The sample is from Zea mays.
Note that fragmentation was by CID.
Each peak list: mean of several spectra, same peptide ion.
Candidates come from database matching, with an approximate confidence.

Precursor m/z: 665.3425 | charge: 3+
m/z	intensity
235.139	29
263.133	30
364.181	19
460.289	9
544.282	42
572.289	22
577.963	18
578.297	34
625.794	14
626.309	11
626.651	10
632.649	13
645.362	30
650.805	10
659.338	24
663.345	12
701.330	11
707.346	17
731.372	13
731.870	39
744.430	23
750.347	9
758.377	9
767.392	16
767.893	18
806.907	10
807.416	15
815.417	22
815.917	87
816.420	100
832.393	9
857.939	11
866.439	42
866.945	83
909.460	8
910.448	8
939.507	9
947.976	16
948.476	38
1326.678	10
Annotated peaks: y8 at 939.507; y12 2+ at 663.345; y13 2+ +H at 731.870; y14 2+ +A at 767.392; y15 2+ +P at 815.917; y15 3+ at 544.282; y16 2+ +T at 866.439; y16 3+ at 577.963; y17 2+ +Y at 947.976; b2 +VY at 263.133; b3 +T at 364.181; b15 2+ at 832.393; y14-H2O 2+ at 758.377; y15-H2O 2+ at 806.907; y15-NH3 2+ at 807.416; y16-NH3 2+ at 857.939; a2 at 235.139; p-H2O 3+ at 659.338; y16 3+ isotope at 578.297; y14 2+ isotope at 767.893; y15 2+ isotope at 816.420; y16 2+ isotope at 866.945
Possible sequences:
1. VYTPAHTGVEGHVWQ[Deamidated]LAK	99%
PTMs: deamidation on Q15
Calculated monoisotopic mass: 1993.0058 Da
Bonds covered: 8 of 17
Order not fixed by the main ion series: T7-E10, G11-Q15, L16-K18